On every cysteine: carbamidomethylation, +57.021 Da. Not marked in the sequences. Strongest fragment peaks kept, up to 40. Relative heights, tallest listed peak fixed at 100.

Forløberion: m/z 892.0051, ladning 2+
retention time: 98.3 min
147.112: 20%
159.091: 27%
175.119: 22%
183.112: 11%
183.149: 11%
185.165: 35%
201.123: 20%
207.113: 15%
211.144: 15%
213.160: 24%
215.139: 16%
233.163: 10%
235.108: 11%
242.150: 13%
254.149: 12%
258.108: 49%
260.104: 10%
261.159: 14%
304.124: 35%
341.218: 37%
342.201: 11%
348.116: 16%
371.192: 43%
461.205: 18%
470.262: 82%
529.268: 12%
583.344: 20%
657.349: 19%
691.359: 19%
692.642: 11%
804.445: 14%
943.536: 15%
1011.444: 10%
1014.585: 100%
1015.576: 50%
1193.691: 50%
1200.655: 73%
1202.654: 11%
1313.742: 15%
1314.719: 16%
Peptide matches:
* VIQEIWPILSETLNK, probability 0.99
Mods: none
Theoretical neutral mass: 1781.9927 Da
Explained intensity: 65%
Taxon: Bos taurus
Observed mass: 1781.996 Da
Marked peaks:
y9	1014.585
b4	470.262
y10	1200.655
QE internal	258.108
IQE internal	371.192
b3	341.218
a2	185.165
W immonium	159.091
b2	213.160
LS internal	201.123
y1	147.112
b5	583.344
y6	691.359
TL internal	215.139
PI internal	211.144
y11	1313.742
y2	261.159
y7	804.445
IQ internal	242.150
PI-28 internal	183.149
LS-18 internal	183.112

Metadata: Organism: Bos taurus. Proteins were proteolysed with trypsin. Note that the data were acquired on Q Exactive HF with HCD fragmentation.